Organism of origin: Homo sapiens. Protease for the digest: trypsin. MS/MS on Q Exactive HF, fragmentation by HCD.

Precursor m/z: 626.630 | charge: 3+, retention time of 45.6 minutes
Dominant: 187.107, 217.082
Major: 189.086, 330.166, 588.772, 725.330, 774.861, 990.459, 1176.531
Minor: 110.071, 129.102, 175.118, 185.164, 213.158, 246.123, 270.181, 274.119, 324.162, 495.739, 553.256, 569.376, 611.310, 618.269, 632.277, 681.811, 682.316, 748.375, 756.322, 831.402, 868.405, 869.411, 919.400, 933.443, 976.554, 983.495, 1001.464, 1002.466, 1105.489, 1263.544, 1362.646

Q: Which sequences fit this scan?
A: SELVSWADGGQHSSIHPA [0.99]

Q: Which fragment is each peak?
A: imm. H = 110.071; internal-LV-CO = 185.164; y2 = 187.107; a2 = 189.086; internal-LV = 213.158; b2 = 217.082; internal-SW-CO = 246.123; internal-SW = 274.119; y3 = 324.162; b3 = 330.166; y10^2+ = 495.739; y11^2+ = 553.256; y12^2+ = 588.772; y6 = 611.310; y13^2+ = 681.811; y13^2+ 13C = 682.316; y14^2+ = 725.330; y7 = 748.375; y15^2+ = 774.861; y16^2+ = 831.402; y9 = 933.443; y10 = 990.459; b10 = 1002.466; y11 = 1105.489; y12 = 1176.531

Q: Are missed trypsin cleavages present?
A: Missed sites: 0.

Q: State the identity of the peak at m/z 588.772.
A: m/z: 588.772 | Ion: y12^2+ | Description: the last 12 residues (ADGGQHSSIHPA), charge 2+

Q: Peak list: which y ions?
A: y2, y3, y6, y7, y9, y10, y11, y12, y13, y14, y15 and y16.

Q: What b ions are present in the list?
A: b2, b3 and b10.